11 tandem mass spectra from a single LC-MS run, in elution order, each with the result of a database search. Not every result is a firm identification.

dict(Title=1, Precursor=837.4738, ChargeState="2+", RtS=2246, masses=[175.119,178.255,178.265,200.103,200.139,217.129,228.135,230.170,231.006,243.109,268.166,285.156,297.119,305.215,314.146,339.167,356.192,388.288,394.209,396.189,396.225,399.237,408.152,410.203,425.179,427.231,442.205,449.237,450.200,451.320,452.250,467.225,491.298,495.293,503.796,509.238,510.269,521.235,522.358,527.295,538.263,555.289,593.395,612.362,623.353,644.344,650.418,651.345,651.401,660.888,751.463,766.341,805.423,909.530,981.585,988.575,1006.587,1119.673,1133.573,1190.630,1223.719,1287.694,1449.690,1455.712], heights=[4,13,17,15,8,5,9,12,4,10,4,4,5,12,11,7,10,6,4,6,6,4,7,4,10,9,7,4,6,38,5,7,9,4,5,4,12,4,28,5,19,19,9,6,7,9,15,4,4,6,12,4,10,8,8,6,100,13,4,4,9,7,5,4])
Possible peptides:
* GAAQNIIPASTGAAK[TMTpro] - 0.90
Formula: C66[13C]7H125N19[15N]2O23
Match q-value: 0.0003
Neutral mass: 1672.933 Da
Order taken from the database: G1-A3, Q4-N5, A9-S10
Identified fragments:
m/z 200.103: b3+
m/z 200.139: internal NI-CO
m/z 228.135: internal NI
m/z 243.109: internal QN
m/z 305.215: cleaved tag
m/z 314.146: internal AQN
m/z 356.192: internal QNI
m/z 425.179: b5-NH3+
m/z 427.231: internal AQNI
m/z 442.205: b5+
m/z 451.320: y1+
m/z 503.796: y8++
m/z 522.358: y2+
m/z 527.295: a6+
m/z 538.263: b6-NH3+
m/z 555.289: b6+
m/z 593.395: y3+
m/z 650.418: y4+
m/z 651.345: b7-NH3+
m/z 751.463: y5+
m/z 909.530: y7+
m/z 988.575: y8-H2O+
m/z 1006.587: y8+
m/z 1119.673: y9+

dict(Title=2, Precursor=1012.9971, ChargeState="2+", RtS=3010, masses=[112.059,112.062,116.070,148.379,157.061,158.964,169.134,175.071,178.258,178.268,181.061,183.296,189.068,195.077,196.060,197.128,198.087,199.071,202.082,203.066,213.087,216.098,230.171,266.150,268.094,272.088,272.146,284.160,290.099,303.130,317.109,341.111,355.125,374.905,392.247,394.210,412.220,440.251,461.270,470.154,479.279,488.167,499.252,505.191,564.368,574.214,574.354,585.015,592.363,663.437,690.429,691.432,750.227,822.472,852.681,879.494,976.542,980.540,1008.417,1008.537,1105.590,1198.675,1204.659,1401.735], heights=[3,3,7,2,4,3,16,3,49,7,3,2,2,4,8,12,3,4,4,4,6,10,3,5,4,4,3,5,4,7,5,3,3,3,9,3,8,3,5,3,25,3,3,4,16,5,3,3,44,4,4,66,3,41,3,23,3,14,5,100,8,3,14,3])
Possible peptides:
* [TMTpro]-SSIVMGEPVSQSSNSN[Deamidated]P - 0.40
* [TMTpro]-SSIVMGEPVSQSSN[Deamidated]SNP - 0.40
* [TMTpro]-SSIVMGEPVSQSSNSNP as its M+1 isotope - 0.10
A deamidated peptide is hard to tell from a heavier isotope of the unmodified one.
Neutral mass: 2023.980 Da
Identified fragments (first sequence):
m/z 116.070: y1+
m/z 157.061: internal SS-H2O
m/z 169.134: internal PV-CO
m/z 175.071: internal SS
m/z 189.068: internal MG
m/z 197.128: internal PV
m/z 198.087: internal SQ-H2O
m/z 202.082: internal SN
m/z 203.066: internal SN[Deamidated]
m/z 213.087: y2-H2O+
m/z 216.098: internal SQ
m/z 266.150: internal PVS-H2O
m/z 284.160: internal PVS
m/z 303.130: internal SQS
m/z 317.109: internal NSN[Deamidated]
m/z 392.247: b1+
m/z 412.220: internal PVSQ
m/z 461.270: b2-H2O+
m/z 479.279: b2+
m/z 499.252: internal PVSQS
m/z 564.368: a3+
m/z 574.354: b3-H2O+
m/z 592.363: b3+
m/z 663.437: a4+
m/z 691.432: b4+
m/z 822.472: b5+
m/z 879.494: b6+
m/z 980.540: a7+
m/z 1008.537: b7+
m/z 1105.590: b8+
m/z 1204.659: b9+
m/z 1401.735: b11-H2O+

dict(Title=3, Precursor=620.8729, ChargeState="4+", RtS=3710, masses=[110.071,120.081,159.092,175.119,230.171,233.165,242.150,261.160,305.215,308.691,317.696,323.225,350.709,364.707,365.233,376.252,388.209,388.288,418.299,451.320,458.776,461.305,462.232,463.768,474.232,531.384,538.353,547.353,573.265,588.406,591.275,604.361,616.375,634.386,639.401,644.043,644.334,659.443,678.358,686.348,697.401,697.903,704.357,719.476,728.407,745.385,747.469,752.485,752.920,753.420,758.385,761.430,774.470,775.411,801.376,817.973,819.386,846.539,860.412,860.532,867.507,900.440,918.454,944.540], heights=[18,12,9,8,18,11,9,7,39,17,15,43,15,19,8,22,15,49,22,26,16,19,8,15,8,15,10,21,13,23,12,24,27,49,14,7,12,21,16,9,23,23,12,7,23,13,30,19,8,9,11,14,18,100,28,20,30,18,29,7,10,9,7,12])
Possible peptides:
* K[TMTpro]NSLVLQWK[TMTpro]PPVYSGR - 0.99
Formula: C103[13C]14H188N26[15N]4O28
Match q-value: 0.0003
Neutral mass: 2479.462 Da
Order taken from the database: K1-N2, P11-G15
Identified fragments:
m/z 159.092: Imm-W
m/z 175.119: y1+
m/z 305.215: cleaved tag
m/z 308.691: b3-H2O++
m/z 317.696: b3++
m/z 365.233: b4-H2O++
m/z 388.209: y7++
m/z 547.353: b2+
m/z 604.361: y8++
m/z 634.386: b3+
m/z 678.358: y6+
m/z 697.401: y9++
m/z 697.903: y9++ M+1
m/z 719.476: a4+
m/z 747.469: b4+
m/z 752.920: y10-NH3++
m/z 753.420: y10-NH3++ M+1
m/z 758.385: y7-NH3+
m/z 761.430: y10++
m/z 775.411: y7+
m/z 817.973: y11++
m/z 846.539: b5+
m/z 860.532: internal LQWK[TMTpro]
m/z 867.507: y12++

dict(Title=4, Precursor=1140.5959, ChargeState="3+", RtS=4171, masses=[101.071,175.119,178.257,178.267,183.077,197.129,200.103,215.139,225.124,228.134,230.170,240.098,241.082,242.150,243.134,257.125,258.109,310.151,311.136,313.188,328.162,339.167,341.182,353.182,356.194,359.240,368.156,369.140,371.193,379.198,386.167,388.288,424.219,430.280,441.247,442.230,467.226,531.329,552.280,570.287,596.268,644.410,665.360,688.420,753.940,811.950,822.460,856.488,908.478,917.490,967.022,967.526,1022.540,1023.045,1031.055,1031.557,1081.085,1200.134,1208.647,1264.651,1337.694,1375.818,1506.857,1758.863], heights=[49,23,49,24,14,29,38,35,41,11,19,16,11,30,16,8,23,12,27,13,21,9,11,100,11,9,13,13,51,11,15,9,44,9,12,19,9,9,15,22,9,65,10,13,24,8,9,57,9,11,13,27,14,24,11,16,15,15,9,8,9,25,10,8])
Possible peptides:
* ELQAQLQEQQVQVEM[Oxidation]DMSK[TMTpro]PDLTAALR - 0.90
Formula: C138[13C]7H244N38[15N]2O50S2
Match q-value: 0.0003
Neutral mass: 3418.766 Da
Order taken from the database: E1-L2, L6-D16, S18-K19, P20-D21, A25-L26
Identified fragments:
m/z 101.071: Imm-Q
m/z 175.119: y1+
m/z 200.103: internal QA
m/z 215.139: a2+
m/z 225.124: b2-H2O+
m/z 228.134: internal QV
m/z 240.098: internal QE-H2O
m/z 242.150: internal LQ
m/z 243.134: b2+
m/z 257.125: internal QQ
m/z 258.109: internal QE
m/z 313.188: internal LQA
m/z 328.162: internal QAQ
m/z 353.182: b3-H2O+
m/z 356.194: internal QQV
m/z 359.240: y3+
m/z 368.156: internal QEQ-H2O
m/z 371.193: b3+
m/z 386.167: internal QEQ
m/z 424.219: b4-H2O+
m/z 430.280: y4+
m/z 441.247: internal LQAQ
m/z 442.230: b4+
m/z 531.329: y5+
m/z 552.280: b5-H2O+
m/z 570.287: b5+
m/z 644.410: y6+
m/z 665.360: b6-H2O+
m/z 688.420: y10++
m/z 753.940: y11++
m/z 856.488: y8+
m/z 1375.818: y10+
m/z 1506.857: y11+

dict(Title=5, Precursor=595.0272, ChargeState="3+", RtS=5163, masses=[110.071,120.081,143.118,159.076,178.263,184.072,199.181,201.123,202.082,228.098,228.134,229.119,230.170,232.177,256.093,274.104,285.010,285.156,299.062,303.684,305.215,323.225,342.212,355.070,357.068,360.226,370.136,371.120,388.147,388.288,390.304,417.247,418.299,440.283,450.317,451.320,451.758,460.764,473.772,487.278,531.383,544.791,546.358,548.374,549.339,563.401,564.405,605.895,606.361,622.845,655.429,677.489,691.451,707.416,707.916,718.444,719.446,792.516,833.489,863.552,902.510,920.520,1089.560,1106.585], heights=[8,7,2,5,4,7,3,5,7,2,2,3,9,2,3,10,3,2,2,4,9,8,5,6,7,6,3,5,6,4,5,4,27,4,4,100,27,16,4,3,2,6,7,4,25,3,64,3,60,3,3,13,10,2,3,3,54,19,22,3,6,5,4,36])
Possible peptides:
* [TMTpro]-LMGLNSADLLK[TMTpro] - 0.99
Formula: C67[13C]14H141N15[15N]4O22S
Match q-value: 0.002
Neutral mass: 1782.060 Da
Cleavage: one end was not made by the enzyme
Order taken from the database: none
Identified fragments:
m/z 159.076: internal SA
m/z 184.072: internal NS-H2O
m/z 201.123: internal DL-CO
m/z 202.082: internal NS
m/z 228.134: internal LN
m/z 229.119: internal DL
m/z 256.093: internal SAD-H2O
m/z 274.104: internal SAD
m/z 285.156: internal GLN
m/z 305.215: cleaved tag
m/z 388.147: internal NSAD
m/z 390.304: a1+
m/z 418.299: b1+
m/z 451.320: y1+
m/z 549.339: b2+
m/z 564.405: y2+
m/z 606.361: b3+
m/z 677.489: y3+
m/z 691.451: a4+
m/z 719.446: b4+
m/z 792.516: y4+
m/z 833.489: b5+
m/z 863.552: y5+
m/z 902.510: b6-H2O+
m/z 920.520: b6+
m/z 1089.560: b8-NH3+
m/z 1106.585: b8+

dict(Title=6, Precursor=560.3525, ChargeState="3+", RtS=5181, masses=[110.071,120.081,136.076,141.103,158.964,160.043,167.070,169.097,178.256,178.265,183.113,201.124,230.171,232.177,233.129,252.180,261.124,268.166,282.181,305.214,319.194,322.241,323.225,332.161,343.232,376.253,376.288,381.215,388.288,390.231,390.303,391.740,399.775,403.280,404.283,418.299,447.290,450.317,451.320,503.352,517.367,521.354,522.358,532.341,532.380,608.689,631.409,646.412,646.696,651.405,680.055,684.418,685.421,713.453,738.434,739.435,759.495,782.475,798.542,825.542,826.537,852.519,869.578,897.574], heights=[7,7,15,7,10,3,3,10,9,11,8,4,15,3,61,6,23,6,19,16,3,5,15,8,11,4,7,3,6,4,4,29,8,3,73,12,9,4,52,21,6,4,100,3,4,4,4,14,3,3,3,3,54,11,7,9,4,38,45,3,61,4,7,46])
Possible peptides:
* [TMTpro]-VVD[Dehydrated]LLAPYAK[TMTpro] - 0.90
Formula: C68[13C]14H133N13[15N]4O19
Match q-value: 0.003
Neutral mass: 1678.036 Da
Order taken from the database: D3-L4
Identified fragments:
m/z 136.076: Imm-Y
m/z 141.103: internal AP-CO
m/z 169.097: internal AP
m/z 233.129: internal PY-CO
m/z 261.124: internal PY
m/z 282.181: internal LAP
m/z 305.214: cleaved tag
m/z 332.161: internal APY
m/z 376.288: a1+
m/z 391.740: y4++
m/z 404.283: b1+
m/z 451.320: y1+
m/z 503.352: b2+
m/z 522.358: y2+
m/z 685.421: y3+
m/z 713.453: b4+
m/z 782.475: y4+
m/z 798.542: a5+
m/z 826.537: b5+
m/z 869.578: a6+
m/z 897.574: b6+

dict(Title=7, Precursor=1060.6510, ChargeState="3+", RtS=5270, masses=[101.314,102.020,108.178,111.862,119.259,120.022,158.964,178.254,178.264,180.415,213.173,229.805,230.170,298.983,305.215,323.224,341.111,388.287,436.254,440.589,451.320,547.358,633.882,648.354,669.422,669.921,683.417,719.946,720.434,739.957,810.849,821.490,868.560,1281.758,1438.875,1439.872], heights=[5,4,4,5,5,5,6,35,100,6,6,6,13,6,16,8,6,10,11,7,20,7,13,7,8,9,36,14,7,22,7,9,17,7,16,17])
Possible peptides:
* [TMTpro]-MK[TMTpro]PLMGVIYVPLTDK[TMTpro]EK[TMTpro] as its M+1 isotope - 0.90
Formula: C122[13C]28H252N24[15N]8O36S2
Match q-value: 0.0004
Neutral mass: 3178.931 Da (M+1 peak)
Order taken from the database: P3-G6, P11-E16
Identified fragments:
m/z 305.215: cleaved tag
m/z 436.254: b1+
m/z 451.320: y1+
m/z 633.882: b6++
m/z 683.417: b7++
m/z 719.946: y7++
m/z 739.957: b8++
m/z 821.490: b9++
m/z 868.560: b2+
m/z 1438.875: y7+
m/z 1439.872: y7+ M+1

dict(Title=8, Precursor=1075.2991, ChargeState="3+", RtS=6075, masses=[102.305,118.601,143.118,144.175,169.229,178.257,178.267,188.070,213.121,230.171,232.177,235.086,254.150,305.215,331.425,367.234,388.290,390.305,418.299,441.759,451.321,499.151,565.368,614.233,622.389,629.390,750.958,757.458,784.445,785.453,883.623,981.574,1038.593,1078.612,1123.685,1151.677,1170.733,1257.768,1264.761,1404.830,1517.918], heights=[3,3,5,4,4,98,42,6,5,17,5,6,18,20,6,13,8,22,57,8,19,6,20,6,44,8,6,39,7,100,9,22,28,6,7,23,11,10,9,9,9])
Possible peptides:
* [TMTpro]-IFGYPVGIIGNNGVLFSESAK[TMTpro]K[TMTpro] as its M+1 isotope - 0.90
* [TMTpro]-IFGYPVGIIGNN[Deamidated]GVLFSESAK[TMTpro]K[TMTpro] - 0.05
A deamidated peptide is hard to tell from a heavier isotope of the unmodified one.
Formula: C132[13C]21H243N29[15N]6O39
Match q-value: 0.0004
Neutral mass: 3222.875 Da (M+1 peak)
Order taken from the database: P5-V6, G10-V14, E18-A20
Identified fragments (first sequence):
m/z 254.150: internal PVG
m/z 305.215: cleaved tag
m/z 367.234: internal PVGI
m/z 390.305: a1+
m/z 418.299: b1+
m/z 451.321: y1+
m/z 565.368: b2+
m/z 622.389: b3+
m/z 629.390: y6++
m/z 757.458: a4+
m/z 785.453: b4+
m/z 883.623: y2+
m/z 981.574: b6+
m/z 1038.593: b7+
m/z 1123.685: a8+
m/z 1151.677: b8+
m/z 1170.733: y5+
m/z 1257.768: y6+
m/z 1264.761: b9+
m/z 1404.830: y7+
m/z 1517.918: y8+

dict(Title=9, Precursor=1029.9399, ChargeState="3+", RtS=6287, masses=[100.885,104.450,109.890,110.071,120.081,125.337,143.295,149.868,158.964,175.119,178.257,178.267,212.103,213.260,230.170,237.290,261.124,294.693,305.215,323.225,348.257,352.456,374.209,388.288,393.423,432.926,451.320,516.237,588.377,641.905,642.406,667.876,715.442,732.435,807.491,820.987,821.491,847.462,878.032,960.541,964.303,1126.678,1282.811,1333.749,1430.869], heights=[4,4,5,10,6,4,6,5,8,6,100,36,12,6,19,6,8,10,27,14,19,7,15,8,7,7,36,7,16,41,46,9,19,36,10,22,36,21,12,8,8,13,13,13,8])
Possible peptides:
* [TMTpro]-FK[TMTpro]LGLDFPNLPYLIDGSHK[TMTpro] as its M+1 isotope - 0.98
Formula: C128[13C]21H231N27[15N]6O36
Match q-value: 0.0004
Neutral mass: 3086.798 Da (M+1 peak)
Order taken from the database: F1-D6, P8-N9, P11-L13, G16-S17
Identified fragments:
m/z 110.071: Imm-H
m/z 120.081: Imm-F
m/z 294.693: y2++
m/z 305.215: cleaved tag
m/z 374.209: internal LPY
m/z 451.320: y1+
m/z 588.377: y2+
m/z 641.905: b6++
m/z 642.406: b6++ M+1
m/z 715.442: b7++
m/z 732.435: y4+
m/z 820.987: b9++
m/z 821.491: b9++ M+1
m/z 847.462: y5+
m/z 960.541: y6+
m/z 1282.811: b6+
m/z 1333.749: y9+

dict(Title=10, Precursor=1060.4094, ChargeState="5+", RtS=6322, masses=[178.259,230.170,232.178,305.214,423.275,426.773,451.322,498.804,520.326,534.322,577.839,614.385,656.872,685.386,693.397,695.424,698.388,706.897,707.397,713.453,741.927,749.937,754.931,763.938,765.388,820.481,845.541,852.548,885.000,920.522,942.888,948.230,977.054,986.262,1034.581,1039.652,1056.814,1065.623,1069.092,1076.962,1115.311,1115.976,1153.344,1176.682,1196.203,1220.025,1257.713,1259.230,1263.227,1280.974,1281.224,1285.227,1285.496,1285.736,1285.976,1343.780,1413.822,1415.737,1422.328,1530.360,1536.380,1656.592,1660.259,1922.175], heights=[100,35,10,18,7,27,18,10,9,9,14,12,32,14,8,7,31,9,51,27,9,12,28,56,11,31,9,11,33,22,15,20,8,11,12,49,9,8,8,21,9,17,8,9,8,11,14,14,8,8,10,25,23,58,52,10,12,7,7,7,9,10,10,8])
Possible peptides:
* [TMTpro]-K[TMTpro]DGSASGTTLLEALDC[Carbamidomethyl]ILPPTRPTDK[TMTpro]PLRLPLQDVYK[TMTpro] as its M+2 isotope - 0.98
Formula: C212[13C]28H400N52[15N]8O69S
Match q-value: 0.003
Neutral mass: 5297.011 Da (M+2 peak)
Order taken from the database: K1-D2, G3-S4, G7-T8, C16-L18, P19-D25, K26-D34
Identified fragments:
m/z 305.214: cleaved tag
m/z 426.773: b2++
m/z 451.322: y1+
m/z 498.804: b4++
m/z 534.322: b5++
m/z 577.839: b6++
m/z 614.385: y2+
m/z 656.872: b8++
m/z 698.388: b9-H2O++
m/z 707.397: b9++
m/z 713.453: y3+
m/z 754.931: b10-H2O++
m/z 763.938: b10++
m/z 820.481: b11++
m/z 852.548: b2+
m/z 885.000: b12++
m/z 920.522: b13++
m/z 948.230: y19+++
m/z 977.054: b14++
m/z 1034.581: b15++
m/z 1039.652: y12++
m/z 1076.962: y22+++
m/z 1115.311: y23+++
m/z 1176.682: y25+++

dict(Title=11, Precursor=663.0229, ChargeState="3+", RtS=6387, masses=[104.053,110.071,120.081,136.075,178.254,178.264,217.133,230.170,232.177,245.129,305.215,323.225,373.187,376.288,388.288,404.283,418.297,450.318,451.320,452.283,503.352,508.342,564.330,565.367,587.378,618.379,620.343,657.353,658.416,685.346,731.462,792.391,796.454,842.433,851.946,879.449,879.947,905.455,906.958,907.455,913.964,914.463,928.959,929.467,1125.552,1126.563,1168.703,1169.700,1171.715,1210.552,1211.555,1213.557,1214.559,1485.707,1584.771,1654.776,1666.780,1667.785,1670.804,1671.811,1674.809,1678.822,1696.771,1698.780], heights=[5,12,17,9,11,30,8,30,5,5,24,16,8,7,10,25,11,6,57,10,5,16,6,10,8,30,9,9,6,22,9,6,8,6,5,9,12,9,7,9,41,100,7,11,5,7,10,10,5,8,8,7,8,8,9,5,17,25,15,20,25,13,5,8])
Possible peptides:
* [TMTpro]-VVDLMAYMASK[TMTpro]E and a sodium ion in place of a proton (+21.982 Da), position not fixed by the fragments - 0.35
* other - 0.65
Neutral mass: 1986.047 Da
Identified fragments:
m/z 104.053: Imm-M
m/z 136.075: Imm-Y
m/z 305.215: cleaved tag
m/z 376.288: a1+
m/z 404.283: b1+
m/z 503.352: b2+
m/z 618.379: b3+
m/z 657.353: p-NH3+++
m/z 685.346: y9++
m/z 731.462: b4+
m/z 792.391: y11++
m/z 1125.552: y7+
m/z 1126.563: y7+ M+1

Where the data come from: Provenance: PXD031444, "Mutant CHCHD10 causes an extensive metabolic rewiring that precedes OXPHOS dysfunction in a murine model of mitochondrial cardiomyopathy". Material from Mus musculus was analysed. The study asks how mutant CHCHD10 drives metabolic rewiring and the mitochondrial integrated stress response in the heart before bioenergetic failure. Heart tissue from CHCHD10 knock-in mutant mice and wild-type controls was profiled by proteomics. Conditions of this sample: material: heart. Enzyme: trypsin. MS/MS on Orbitrap Fusion Lumos, fragmentation by HCD.